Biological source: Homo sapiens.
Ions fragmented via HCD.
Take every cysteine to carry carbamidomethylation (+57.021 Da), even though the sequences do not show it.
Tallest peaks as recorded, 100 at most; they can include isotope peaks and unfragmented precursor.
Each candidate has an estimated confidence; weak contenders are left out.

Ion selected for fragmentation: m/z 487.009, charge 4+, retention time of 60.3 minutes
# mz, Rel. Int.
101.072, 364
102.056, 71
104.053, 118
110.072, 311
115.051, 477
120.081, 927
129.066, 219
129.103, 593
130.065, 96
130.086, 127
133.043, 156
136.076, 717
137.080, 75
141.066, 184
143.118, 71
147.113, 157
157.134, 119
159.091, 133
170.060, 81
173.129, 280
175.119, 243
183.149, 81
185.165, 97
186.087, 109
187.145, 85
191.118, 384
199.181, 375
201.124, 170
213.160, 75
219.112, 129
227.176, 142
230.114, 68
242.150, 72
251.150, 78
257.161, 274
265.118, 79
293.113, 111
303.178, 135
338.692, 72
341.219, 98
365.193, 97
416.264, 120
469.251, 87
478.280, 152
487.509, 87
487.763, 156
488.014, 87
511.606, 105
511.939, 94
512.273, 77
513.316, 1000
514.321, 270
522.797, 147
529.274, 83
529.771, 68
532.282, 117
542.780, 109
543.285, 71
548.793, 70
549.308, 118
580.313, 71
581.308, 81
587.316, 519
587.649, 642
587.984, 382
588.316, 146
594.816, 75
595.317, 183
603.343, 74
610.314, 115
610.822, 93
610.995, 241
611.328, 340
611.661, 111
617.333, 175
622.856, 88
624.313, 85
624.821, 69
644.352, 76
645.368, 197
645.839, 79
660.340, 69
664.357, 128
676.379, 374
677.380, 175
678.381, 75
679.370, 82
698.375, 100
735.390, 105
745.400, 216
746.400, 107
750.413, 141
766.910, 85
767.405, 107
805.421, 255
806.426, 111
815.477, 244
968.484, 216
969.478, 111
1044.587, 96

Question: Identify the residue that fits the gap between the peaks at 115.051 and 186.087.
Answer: The two peaks differ by 71.036; this matches alanine (A), residue mass 71.037.

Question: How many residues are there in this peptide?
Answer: Residue count: 17.

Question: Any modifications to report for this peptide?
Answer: No modification to report.

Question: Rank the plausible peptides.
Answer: GGAGGLHLWKYEYPIQR - 99%

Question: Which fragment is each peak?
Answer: 101.072 imm(Q), 102.056 imm(E), 110.072 imm(H), 115.051 b2, 136.076 imm(Y), 137.080 imm(Y) M+1, 159.091 imm(W), 175.119 y1, 186.087 b3, 257.161 y4^2+, 303.178 y2, 338.692 y5^2+, 365.193 internal-GGLH, 416.264 y3, 511.606 y11^3+, 511.939 y11^3+ M+1, 512.273 y11^3+ M+2, 513.316 y4, 514.321 y4 M+1, 548.793 y8^2+, 587.316 y14^3+, 587.649 y14^3+ M+1, 587.984 y14^3+ M+2, 588.316 y14^3+ M+3, 610.995 y15^3+, 611.328 y15^3+ M+1, 611.661 y15^3+ M+2, 676.379 y5, 677.380 y5 M+1, 678.381 y5 M+2, 698.375 y10^2+, 766.910 y11^2+, 767.405 y11^2+ M+1, 805.421 y6, 806.426 y6 M+1, 968.484 y7

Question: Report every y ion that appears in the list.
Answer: y1, y2, y3, y4, y5, y6, y7, y8, y10, y11, y14 and y15.